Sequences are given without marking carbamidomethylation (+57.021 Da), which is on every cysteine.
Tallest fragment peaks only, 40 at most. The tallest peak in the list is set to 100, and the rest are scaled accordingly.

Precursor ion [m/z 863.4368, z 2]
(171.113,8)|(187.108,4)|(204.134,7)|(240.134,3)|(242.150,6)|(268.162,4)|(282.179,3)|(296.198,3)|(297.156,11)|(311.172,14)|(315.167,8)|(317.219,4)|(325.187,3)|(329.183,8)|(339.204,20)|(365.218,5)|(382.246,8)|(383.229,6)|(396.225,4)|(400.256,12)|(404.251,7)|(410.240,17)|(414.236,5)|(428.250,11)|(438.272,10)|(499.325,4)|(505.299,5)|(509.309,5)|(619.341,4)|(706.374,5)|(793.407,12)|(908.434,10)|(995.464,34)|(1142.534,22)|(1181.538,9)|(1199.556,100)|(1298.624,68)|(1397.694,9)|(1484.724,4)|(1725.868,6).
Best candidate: LGASVVGFSDSSNTSLGK (0.99)
Chemical formula: C73H120N20O28
Monoisotopic mass: 1724.8581 Da
Mass error: +0.6 ppm
Share of listed intensity explained: 81%
Cleavages seen: 15 of 17
Precursor neutral mass: 1724.859 Da
Peak labels: 171.11 b2, 187.11 y2-17, 204.13 y2, 242.15 b3, 311.17 b4-18, 315.17 int. GASV, 317.22 y3, 329.18 b4, 400.26 a5, 404.25 y4, 410.24 b5-18, 428.25 b5, 505.30 y5, 509.31 b6-18, 619.34 y6, 706.37 y7, 793.41 y8, 908.43 y9, 995.46 y10, 1142.53 y11, 1181.54 y12-18, 1199.56 y12, 1298.62 y13, 1397.69 y14, 1484.72 y15, 1725.87 precursor

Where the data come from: The sample was obtained from Enterobacter cloacae. Sample details: strain: ATCC 23355; material: cell lysate; extract: streptavidin enrichment of click-labelled proteins. The enzyme used for digestion was trypsin. MS/MS acquired on Q Exactive Plus. Note that fragments of known charge are reported as if singly charged.